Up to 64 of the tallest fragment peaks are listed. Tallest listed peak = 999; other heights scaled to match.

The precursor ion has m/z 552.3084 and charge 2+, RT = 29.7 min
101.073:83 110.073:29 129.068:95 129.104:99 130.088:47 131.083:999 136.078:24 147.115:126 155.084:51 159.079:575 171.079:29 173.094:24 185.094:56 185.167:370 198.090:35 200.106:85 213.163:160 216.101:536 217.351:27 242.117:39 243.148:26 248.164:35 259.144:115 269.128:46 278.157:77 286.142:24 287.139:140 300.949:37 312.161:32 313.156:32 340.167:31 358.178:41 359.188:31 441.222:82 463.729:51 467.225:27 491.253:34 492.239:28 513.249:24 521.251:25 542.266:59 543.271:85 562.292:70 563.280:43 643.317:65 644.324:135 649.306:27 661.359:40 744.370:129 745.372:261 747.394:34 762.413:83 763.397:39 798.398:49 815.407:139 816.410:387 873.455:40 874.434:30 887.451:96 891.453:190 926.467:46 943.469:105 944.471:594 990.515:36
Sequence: IVETVANETK
Estimated confidence: 0.99
Modifications: none
Error: +13.8 ppm
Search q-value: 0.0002
Protein: Probable manganese-dependent inorganic pyrophosphatase (ppaC, A0AAW9JYZ6)
Location: 60-69
Order taken from the database: N7-E8
Fragment assignments: y1+ = 147.115 | y2+ = 248.164 | y4+ = 491.253 | y5+ = 562.292 | y6+ = 661.359 | y7+ = 762.413 | y8+ = 891.453 | y9+ = 990.515 | b2+ = 213.163 | y1-H2O+ = 129.104 | y1-NH3+ = 130.088 | y8-NH3+ = 874.434 | a2+ = 185.167

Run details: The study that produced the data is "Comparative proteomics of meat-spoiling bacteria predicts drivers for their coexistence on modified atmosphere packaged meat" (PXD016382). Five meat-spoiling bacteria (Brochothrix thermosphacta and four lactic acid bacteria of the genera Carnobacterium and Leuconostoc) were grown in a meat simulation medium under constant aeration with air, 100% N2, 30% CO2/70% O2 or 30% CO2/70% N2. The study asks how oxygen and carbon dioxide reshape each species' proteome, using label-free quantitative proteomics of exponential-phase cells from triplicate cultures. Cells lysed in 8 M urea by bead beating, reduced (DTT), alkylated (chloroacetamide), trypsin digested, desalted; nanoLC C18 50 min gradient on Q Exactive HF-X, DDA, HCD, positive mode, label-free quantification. The enzyme used for digestion was trypsin. Acquired on Q Exactive HF-X with HCD.